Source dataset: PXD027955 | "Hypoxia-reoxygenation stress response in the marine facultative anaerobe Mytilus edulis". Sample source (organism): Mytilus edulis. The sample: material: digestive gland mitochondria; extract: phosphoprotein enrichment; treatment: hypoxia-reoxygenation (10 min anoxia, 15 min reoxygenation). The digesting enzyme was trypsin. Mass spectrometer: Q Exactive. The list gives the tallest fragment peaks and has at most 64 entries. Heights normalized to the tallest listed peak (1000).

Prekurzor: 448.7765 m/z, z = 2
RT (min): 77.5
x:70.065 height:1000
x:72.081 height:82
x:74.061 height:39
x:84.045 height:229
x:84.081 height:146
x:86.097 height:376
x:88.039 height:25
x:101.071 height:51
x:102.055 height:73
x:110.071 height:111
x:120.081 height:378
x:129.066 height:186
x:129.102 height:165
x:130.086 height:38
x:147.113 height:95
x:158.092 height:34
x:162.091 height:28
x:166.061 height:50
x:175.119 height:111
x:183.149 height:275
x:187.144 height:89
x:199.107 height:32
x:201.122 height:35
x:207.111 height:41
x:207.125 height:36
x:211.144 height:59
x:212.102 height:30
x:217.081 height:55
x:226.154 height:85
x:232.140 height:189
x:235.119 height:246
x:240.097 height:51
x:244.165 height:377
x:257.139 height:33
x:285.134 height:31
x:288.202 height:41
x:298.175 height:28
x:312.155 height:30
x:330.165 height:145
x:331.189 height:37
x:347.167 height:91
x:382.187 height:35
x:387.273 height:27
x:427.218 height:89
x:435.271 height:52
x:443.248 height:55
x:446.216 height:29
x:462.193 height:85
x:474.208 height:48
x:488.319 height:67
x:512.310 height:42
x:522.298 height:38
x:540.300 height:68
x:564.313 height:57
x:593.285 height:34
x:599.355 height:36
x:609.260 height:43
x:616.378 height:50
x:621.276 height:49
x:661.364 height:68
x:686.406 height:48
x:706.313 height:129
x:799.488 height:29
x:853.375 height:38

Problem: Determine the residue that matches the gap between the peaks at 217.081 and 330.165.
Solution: Gap of 113.084 observed, consistent with residue mass 113.084 for leucine or isoleucine (L/I).

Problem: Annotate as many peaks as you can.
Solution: 147.113 = y1 | 244.165 = y2 | 217.081 = b2 | 330.165 = b3 | 443.248 = b4 | 540.300 = b5 | 129.102 = y1-18 | 130.086 = y1-17 | 226.154 = y2-18 | 312.155 = b3-18 | 74.061 = a1 | 512.310 = a5 | 70.065 = immonium P | 84.081 = immonium K-17 | 86.097 = immonium L/I | 88.039 = immonium D

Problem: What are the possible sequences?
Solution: TDLLPLPK 0.90; else PLSELIPK 0.05
Probably co-isolated: EQPHFPFDDGR [z=3] - 175.119 = y1 | 232.140 = y2 | 347.167 = y3 | 462.193 = y4 | 609.260 = y5 | 706.313 = y6